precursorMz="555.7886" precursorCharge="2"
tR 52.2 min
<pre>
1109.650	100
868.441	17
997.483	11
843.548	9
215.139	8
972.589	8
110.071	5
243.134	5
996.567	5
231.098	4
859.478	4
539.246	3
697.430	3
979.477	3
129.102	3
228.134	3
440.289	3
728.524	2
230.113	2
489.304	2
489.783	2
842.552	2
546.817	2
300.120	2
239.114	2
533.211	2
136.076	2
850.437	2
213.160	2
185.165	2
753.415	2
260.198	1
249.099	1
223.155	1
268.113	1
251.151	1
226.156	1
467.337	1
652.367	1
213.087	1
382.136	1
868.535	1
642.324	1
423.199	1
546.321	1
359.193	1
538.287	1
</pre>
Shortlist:
- IEDTYTQKL (prob. 99%)
Formula: C49H79N11O18
Calculated mass: 1109.5605 Da
Error: +2.0 ppm
Source protein: Anion exchange protein 2 (SLC4A2, P04920)
Position in protein: 954-962
Taxon: Homo sapiens
Precursor neutral mass: 1109.563 Da
What each peak is:
868.441: y7
997.483: y8
215.139: a2
243.134: b2
979.477: b8
489.304: y4
136.076: imm(Y)
850.437: y7-H2O
753.415: y6
260.198: y2
652.367: y5

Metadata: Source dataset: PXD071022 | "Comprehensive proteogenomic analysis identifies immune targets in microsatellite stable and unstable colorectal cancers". The specimen is from Homo sapiens. Recorded for this sample: material: primary tumor tissue (colon); clinical group: colorectal adenocarcinoma; extract: HLA class I peptides (W6/32 immunoprecipitation). Take into account that no protease digestion was applied to these peptides. The data come from Orbitrap Ascend.